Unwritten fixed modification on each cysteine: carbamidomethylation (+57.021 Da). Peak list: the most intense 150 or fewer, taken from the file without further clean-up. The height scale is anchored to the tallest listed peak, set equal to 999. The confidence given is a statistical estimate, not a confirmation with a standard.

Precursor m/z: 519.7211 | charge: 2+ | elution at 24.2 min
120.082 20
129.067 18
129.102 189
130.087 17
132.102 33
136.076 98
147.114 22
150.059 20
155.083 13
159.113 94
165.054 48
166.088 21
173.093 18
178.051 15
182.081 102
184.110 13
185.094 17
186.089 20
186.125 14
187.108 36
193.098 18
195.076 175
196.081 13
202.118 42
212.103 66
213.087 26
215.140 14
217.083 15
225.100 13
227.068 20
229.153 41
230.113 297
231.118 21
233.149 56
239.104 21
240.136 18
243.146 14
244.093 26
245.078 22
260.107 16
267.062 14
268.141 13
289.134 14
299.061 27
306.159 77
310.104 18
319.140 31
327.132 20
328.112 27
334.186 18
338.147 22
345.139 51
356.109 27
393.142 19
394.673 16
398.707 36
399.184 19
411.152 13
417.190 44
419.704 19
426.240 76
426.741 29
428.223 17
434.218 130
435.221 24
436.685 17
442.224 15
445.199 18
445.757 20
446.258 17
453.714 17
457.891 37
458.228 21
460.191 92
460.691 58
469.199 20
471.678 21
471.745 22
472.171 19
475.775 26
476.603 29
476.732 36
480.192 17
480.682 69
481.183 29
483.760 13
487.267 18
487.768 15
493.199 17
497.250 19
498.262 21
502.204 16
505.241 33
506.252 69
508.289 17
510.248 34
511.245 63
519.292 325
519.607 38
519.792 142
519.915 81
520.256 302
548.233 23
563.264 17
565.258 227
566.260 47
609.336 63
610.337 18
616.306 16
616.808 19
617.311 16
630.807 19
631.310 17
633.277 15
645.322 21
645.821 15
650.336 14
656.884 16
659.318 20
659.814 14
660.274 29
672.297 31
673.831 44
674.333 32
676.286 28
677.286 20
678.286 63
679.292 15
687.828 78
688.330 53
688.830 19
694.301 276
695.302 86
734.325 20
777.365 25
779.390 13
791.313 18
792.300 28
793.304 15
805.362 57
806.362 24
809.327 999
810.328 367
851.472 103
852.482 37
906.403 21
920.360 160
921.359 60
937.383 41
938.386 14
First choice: TQDEMQRM, 0.99
Theoretical neutral mass: 1037.4270 Da; Mass error: +0.6 ppm; Intensity explained: 46%; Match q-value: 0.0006; Source protein: Eukaryotic translation initiation factor 3 subunit A (EIF3A, Q14152); Protein positions: 311-318; Species: Homo sapiens; Measured neutral mass: 1037.428 Da; Termini: one end was not made by the enzyme; Stretches of unproven order: none
Marked peaks:
809.327 y6+
810.328 y6+ isotope
230.113 b2+
694.301 y5+
565.258 y4+
920.360 y7-NH3+
434.218 y3+
460.191 y7-H2O++
695.302 y5+ isotope
306.159 y2+
212.103 b2-H2O+
921.359 y7-NH3+ isotope
460.691 y7-H2O++ isotope
345.139 b3+
566.260 y4+ isotope
417.190 y3-NH3+
202.118 a2+
937.383 y7+
676.286 y5-H2O+
792.300 y6-NH3+
328.112 b3-NH3+
213.087 b2-NH3+
244.093 internal QD
435.221 y3+ isotope
548.233 y4-NH3+
245.078 internal DE
231.118 b2+ isotope
469.199 y7++
677.286 y5-H2O+ isotope
150.059 y1+
227.068 internal DE-H2O
327.132 b3-H2O+
791.313 y6-H2O+
445.199 b7++
436.685 b7-NH3++
260.107 internal MQ
793.304 y6-NH3+ isotope
217.083 internal DE-CO
938.386 y7+ isotope
289.134 y2-NH3+

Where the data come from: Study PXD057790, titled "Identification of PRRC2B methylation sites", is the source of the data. The biological material was derived from Homo sapiens. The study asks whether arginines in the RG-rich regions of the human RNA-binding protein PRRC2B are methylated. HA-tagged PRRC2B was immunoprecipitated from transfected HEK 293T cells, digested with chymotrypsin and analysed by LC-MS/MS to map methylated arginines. Sample details: strain: HEK 293T; extract: chymotrypsin digest. Digestion protease: chymotrypsin. How were the spectra acquired? On Q Exactive, using HCD.